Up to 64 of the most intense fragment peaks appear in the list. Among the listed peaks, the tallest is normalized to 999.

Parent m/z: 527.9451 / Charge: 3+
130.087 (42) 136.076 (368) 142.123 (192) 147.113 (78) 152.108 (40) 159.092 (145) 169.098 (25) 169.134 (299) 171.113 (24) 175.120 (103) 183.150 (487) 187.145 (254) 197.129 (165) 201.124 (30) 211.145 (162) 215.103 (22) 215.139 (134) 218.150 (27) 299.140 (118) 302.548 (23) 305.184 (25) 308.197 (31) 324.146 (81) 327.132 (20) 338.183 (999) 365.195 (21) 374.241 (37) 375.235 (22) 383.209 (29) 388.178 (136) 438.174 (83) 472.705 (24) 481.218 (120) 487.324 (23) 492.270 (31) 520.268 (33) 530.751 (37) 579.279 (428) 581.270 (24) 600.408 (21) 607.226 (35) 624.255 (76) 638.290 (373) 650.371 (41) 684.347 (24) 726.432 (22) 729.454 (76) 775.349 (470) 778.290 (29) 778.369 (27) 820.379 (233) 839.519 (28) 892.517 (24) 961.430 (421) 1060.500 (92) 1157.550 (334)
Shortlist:
  ITPLPVWHGQDYR: 99%
PTMs: none | Molecular formula: C74H108N20O19 | Precursor mass error: +2.2 ppm | Intensity explained: 76% | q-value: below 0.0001 | Species: Cajanus cajan | Precursor neutral mass: 1580.813 Da
Peaks accounted for: Imm-Y (136.076); Imm-W (159.092); y(1) (175.120); int. PL-CO (183.150); a(2) (187.145); b(2)-H2O (197.129); int. PL (211.145); b(2) (215.139); int. PLP (308.197); int. WH (324.146); y(2) (338.183); int. PVW (383.209); y(6)^2 (388.178); int. HGQD (438.174); y(7)-NH3^2 (472.705); y(7)^2 (481.218); int. PVWH (520.268); y(8)^2 (530.751); y(9)^2 (579.279); y(4) (581.270); y(5) (638.290); y(11)^2 (684.347); y(6) (775.349); y(7) (961.430); y(8) (1060.500); y(9) (1157.550)
Probable second peptide in the scan: YYEILGVAK, charge 2, m/z 528.29; its peaks: y(1) (147.113); y(2) (218.150); b(2) (327.132); y(4) (374.241); y(5) (487.324); y(6) (600.408); y(7) (729.454); y(8) (892.517)

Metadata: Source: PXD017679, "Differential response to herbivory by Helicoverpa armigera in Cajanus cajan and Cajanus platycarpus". Material from Cajanus cajan was analysed. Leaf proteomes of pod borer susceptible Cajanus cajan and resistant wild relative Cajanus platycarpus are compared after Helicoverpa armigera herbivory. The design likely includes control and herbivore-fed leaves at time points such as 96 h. Sample details: material: leaf. Peptides were generated by digestion with trypsin. Instrument of acquisition: Q Exactive HF.